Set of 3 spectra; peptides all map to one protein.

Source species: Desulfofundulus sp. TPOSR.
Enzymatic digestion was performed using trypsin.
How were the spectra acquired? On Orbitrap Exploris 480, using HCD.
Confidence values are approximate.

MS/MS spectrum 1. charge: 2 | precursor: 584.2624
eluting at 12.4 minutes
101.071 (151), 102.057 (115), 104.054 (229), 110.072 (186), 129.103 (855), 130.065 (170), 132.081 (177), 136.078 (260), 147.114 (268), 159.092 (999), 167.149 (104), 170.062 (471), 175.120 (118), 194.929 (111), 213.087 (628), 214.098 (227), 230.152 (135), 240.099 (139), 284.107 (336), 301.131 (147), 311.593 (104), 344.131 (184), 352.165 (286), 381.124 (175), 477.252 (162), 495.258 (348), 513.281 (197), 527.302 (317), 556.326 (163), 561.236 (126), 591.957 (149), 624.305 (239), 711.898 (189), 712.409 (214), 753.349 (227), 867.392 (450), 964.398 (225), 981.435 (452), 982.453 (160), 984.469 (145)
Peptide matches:
- WNNEEGYQK	very high
Peak identities:
101.071: imm(Q)
102.057: imm(E)
129.103: y1-H2O
136.078: imm(Y)
147.114: y1
159.092: imm(W)
284.107: b2-NH3
301.131: b2
477.252: y4-H2O
495.258: y4
624.305: y5
753.349: y6
867.392: y7
964.398: y8-NH3
981.435: y8

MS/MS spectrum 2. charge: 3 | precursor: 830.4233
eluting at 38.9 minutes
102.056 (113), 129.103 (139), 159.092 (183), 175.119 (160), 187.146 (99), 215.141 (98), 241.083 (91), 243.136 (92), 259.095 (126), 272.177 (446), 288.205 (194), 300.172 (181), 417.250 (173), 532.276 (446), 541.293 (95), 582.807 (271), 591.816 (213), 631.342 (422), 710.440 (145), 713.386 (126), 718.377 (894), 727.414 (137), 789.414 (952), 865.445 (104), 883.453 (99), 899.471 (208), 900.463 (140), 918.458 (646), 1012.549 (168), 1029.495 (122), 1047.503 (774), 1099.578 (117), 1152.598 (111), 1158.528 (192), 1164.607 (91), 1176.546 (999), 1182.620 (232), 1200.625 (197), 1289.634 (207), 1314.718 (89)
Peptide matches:
- WIGKELGDLSTIEEEASVDEIR	very high
Peak identities:
102.056: imm(E)
159.092: imm(W)
175.119: y1
187.146: internal TI-CO
215.141: internal TI
241.083: internal EE-H2O
243.136: internal EL
259.095: internal EE
272.177: a2
288.205: y2
300.172: b2
417.250: y3
532.276: y4
541.293: b10-H2O 2+
591.816: b11-H2O 2+
631.342: y5
718.377: y6
727.414: b6
789.414: y7
899.471: b8
918.458: y8
1012.549: b9
1029.495: y9-H2O
1047.503: y9
1099.578: b10
1158.528: y10-H2O
1176.546: y10
1182.620: b11-H2O
1200.625: b11
1289.634: y11

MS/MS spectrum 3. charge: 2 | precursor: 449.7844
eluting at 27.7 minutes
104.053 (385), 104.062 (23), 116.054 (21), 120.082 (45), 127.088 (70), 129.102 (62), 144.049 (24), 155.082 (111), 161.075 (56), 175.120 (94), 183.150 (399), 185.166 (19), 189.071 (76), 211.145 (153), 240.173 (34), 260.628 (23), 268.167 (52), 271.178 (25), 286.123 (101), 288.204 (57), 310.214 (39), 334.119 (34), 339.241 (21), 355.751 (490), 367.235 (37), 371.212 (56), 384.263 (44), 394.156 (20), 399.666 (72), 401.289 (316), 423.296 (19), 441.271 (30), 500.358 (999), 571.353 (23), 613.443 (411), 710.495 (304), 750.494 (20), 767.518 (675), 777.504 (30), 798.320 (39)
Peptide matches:
- MGPIVIIR	very high
Peak identities:
104.053: imm(M)
127.088: internal GP-CO
155.082: internal GP
161.075: a2
175.120: y1
183.150: internal PI-CO
189.071: b2
211.145: internal PI
268.167: internal GPI
271.178: y2-NH3
286.123: b3
288.204: y2
310.214: internal PIV
355.751: y6 2+
367.235: internal GPIV
384.263: y7 2+
401.289: y3
423.296: internal PIVI
441.271: p-NH3 2+
500.358: y4
613.443: y5
710.495: y6
750.494: y7-NH3
767.518: y7

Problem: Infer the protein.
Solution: Acetyl-CoA synthetase (SAMN02745219_02866, A0A1M6KFQ1, Desulfofundulus thermosubterraneus).

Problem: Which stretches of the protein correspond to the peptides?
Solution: WNNEEGYQK (474-482), MGPIVIIR (586-593), WIGKELGDLSTIEEEASVDEIR (618-639).

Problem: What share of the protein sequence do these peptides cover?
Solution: 6% of the sequence (39 out of 648 residues).